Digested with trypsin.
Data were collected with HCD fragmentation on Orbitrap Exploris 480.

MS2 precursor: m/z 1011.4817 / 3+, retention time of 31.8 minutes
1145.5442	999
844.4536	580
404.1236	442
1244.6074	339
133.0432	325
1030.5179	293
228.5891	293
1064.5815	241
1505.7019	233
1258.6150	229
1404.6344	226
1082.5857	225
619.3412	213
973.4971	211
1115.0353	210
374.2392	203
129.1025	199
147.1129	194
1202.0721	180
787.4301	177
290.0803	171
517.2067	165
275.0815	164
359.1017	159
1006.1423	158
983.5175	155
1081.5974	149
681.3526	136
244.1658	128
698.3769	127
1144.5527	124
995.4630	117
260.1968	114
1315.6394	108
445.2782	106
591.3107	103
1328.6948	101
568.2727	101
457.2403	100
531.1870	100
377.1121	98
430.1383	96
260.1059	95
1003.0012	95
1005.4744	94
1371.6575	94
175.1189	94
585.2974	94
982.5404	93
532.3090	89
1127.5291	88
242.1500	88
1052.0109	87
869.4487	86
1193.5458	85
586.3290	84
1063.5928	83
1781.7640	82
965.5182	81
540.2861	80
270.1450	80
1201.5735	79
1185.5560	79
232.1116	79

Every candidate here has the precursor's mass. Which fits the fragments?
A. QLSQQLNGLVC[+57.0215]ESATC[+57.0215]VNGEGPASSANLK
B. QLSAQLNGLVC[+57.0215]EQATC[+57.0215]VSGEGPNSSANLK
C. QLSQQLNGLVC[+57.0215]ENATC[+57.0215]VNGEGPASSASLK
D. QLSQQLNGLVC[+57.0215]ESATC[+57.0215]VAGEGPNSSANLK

A

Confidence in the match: confident
Fragment annotation: y1-H2O (129.1025); C(cam) immonium (133.0432); y1 (147.1129); b2 (242.1500); y2 (260.1968); int C[+57.0215]ES-H2O (359.1017); y3 (374.2392); int C[+57.0215]ES (377.1121); y4 (445.2782); b4 (457.2403); y5 (532.3090); b5-NH3 (568.2727); b5 (585.2974); y6 (619.3412); b6-NH3 (681.3526); b6 (698.3769); y8 (787.4301); y9 (844.4536); b8 (869.4487); y10 (973.4971); b9 (982.5404); precursor-H2O+++ (1005.4744); y11 (1030.5179); b10-H2O (1063.5928); b10-NH3 (1064.5815); b10 (1081.5974); y12-NH3 (1127.5291); y12 (1144.5527)